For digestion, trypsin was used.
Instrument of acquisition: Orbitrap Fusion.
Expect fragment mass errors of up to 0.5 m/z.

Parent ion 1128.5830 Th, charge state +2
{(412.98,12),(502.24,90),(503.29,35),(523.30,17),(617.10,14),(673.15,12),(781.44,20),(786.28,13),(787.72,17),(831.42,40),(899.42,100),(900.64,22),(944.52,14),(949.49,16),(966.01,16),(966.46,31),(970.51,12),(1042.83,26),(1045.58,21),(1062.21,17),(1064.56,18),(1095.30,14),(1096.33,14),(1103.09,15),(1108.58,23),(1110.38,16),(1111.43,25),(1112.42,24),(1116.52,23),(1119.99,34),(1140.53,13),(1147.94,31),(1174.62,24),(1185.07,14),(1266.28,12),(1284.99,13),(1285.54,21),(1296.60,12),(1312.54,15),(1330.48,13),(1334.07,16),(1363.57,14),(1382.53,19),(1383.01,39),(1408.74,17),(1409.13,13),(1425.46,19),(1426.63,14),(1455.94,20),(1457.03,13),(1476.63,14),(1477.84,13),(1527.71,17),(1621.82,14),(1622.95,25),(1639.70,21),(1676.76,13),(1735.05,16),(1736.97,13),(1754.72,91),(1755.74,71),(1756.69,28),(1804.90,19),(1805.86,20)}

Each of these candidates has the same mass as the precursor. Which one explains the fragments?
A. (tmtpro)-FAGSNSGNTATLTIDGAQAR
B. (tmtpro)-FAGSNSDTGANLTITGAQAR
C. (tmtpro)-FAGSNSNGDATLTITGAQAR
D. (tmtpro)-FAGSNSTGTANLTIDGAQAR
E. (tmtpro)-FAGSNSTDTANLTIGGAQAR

A fits best. Matching the b and y ions to the spectrum gives 15 for A, 6 for B, 7 for C, 12 for D and 6 for E.

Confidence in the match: high
What each peak is: 502.24 y(5), 617.10 y(6), 831.42 y(8), 944.52 y(9), 1045.58 y(10), 1116.52 y(11), 1676.76 y(17), 1804.90 y(19), 523.30 b(2), 781.44 b(5), 1140.53 b(9), 1312.54 b(11), 1639.70 b(14), 1754.72 b(15), 1408.74 b(12)-NH3, 1621.82 b(14)-H2O, 1622.95 b(14)-NH3, 1736.97 b(15)-H2O, 1119.99 precursor-H2O++, 503.29 y(5) isotope, 1755.74 b(15) isotope, 1805.86 y(19) isotope